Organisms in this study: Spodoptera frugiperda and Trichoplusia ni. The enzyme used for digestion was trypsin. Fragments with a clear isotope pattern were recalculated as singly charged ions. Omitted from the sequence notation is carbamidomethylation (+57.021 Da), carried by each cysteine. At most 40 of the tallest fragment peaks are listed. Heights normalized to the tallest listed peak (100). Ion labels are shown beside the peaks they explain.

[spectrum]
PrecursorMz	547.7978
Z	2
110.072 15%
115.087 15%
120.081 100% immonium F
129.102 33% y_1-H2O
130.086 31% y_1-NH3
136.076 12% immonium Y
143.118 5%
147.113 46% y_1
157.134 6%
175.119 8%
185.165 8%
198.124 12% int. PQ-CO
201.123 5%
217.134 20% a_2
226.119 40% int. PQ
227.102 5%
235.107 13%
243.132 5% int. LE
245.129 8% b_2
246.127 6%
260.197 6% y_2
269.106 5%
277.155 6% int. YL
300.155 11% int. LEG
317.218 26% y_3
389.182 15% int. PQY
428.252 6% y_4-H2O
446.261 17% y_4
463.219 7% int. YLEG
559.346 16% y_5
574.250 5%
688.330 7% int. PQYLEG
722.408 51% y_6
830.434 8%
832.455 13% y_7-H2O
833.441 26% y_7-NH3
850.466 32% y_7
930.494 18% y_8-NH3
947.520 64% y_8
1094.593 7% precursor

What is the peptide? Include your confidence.
FPQYLEGIK
Posterior probability: 0.99
Close rivals: none close

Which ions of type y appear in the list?
y1, y2, y3, y4, y5, y6, y7 and y8.

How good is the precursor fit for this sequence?
The m/z calculates to 547.7977, so the error is +0.2 ppm.

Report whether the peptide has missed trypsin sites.
There are none.

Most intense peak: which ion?
Ion immonium F is the peak at m/z 120.081: the immonium ion of phenylalanine.